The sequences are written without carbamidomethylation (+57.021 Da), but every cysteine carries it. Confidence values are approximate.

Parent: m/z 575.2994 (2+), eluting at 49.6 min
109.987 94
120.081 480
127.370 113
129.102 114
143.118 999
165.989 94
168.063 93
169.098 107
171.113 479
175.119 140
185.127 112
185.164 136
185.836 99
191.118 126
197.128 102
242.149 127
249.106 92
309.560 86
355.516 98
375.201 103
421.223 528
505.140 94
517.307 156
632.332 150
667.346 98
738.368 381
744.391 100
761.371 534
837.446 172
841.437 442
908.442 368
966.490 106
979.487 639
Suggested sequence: GIAFEDQITR, probability 99%
Mods: none
Formula: C50H80N14O17
Calculated monoisotopic mass: 1148.5826 Da
Error: +1.4 ppm
Intensity explained: 55%
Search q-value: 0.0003
Annotated peaks: [(120.081, "F immonium"), (143.118, "a2"), (171.113, "b2"), (175.119, "y1"), (185.127, "int(IA)"), (242.149, "b3"), (517.307, "y4"), (632.332, "y5"), (761.371, "y6"), (908.442, "y7"), (979.487, "y8")]

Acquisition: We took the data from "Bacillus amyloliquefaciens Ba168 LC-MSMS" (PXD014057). Sample species: Bacillus amyloliquefaciens. Sample details: strain: Ba168 (CGMCC 6462); material: culture supernatant proteins; medium: inorganic nitrogen medium (glucose, ammonium sulfate); time: 72 h; extract: ammonium sulfate precipitate, tryptic digest. Protein digestion was performed with trypsin. Mass spectrometer: Q Exactive.